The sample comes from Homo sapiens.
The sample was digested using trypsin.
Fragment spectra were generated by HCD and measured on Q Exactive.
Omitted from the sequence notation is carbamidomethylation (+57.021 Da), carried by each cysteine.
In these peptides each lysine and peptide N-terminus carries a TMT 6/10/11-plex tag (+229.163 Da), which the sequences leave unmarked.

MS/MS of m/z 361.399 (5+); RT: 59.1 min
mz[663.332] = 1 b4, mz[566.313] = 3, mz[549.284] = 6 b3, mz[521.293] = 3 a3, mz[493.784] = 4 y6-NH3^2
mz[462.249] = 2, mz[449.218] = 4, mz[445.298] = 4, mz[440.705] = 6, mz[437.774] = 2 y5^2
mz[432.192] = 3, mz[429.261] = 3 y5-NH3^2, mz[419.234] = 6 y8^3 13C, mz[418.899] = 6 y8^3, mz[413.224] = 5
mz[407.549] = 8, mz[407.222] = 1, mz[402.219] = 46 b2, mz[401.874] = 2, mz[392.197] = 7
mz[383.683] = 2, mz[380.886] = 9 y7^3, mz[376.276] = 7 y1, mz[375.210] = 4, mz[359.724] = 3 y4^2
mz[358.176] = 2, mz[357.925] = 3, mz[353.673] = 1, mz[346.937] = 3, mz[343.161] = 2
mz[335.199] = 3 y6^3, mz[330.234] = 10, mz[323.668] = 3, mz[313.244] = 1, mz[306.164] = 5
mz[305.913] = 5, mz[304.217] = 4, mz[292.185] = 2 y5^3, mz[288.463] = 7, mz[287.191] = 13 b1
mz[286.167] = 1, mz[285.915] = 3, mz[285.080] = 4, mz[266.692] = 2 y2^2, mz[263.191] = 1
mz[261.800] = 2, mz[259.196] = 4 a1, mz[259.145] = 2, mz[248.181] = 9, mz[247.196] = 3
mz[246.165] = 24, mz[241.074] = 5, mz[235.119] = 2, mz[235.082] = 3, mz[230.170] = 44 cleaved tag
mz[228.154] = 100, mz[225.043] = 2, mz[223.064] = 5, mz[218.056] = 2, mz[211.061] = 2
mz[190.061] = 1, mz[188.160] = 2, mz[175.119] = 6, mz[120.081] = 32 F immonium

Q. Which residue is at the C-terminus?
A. K (lysine).

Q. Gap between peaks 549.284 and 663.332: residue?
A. Gap of 114.048 observed, consistent with residue mass 114.043 for asparagine (N).

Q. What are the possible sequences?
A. GDFNHERGERK (99%)